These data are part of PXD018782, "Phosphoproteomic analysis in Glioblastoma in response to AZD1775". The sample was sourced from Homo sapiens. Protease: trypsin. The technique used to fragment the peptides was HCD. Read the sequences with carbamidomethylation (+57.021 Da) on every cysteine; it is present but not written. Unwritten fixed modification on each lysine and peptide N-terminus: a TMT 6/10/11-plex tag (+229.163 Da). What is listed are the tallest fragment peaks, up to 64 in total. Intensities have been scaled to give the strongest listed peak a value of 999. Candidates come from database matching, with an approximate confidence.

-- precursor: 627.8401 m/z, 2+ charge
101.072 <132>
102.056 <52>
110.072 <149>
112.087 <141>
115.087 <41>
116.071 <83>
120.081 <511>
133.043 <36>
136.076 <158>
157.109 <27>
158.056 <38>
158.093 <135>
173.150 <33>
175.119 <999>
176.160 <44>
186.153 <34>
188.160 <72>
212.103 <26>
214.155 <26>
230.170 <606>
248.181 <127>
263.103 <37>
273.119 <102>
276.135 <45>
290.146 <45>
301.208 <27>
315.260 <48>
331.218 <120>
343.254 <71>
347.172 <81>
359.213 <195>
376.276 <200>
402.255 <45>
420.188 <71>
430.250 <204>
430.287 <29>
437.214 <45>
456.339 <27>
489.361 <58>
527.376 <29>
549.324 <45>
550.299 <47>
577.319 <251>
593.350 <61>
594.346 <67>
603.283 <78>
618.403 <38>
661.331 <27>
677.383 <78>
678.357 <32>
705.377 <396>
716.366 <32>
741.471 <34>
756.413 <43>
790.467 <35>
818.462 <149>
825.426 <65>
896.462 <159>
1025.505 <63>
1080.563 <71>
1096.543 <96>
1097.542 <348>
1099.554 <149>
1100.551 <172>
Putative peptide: EAFQLFDR (near certain)
Elemental formula: C55[13C]4H88N13[15N]O16
Calculated monoisotopic mass: 1253.6607 Da
Matched intensity: 66%
Backbone bonds with an ion: 7 of 7
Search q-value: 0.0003
From protein: Myosin light polypeptide 6 (MYL6, P60660)
Protein positions: 14-21
Organism: Homo sapiens
Residues the ladder does not order: none
Marked peaks: {"imm(Q)": 101.072, "imm(E)": 102.056, "imm(R-NH3)": 112.087, "imm(F)": 120.081, "y1-H2O": 157.109, "y1-NH3": 158.093, "y1": 175.119, "tag ion": 230.170, "internal FD": 263.103, "y2-NH3": 273.119, "internal FQ": 276.135, "y2": 290.146, "a1": 331.218, "internal AFQ": 347.172, "b1": 359.213, "a2": 402.255, "y3-NH3": 420.188, "b2": 430.250, "y3": 437.214, "a3": 549.324, "y4": 550.299, "b3": 577.319, "y5-NH3": 661.331, "a4": 677.383, "y5": 678.357, "b4": 705.377, "a5": 790.467, "b5": 818.462, "y6": 825.426, "y7": 896.462, "b7": 1080.563}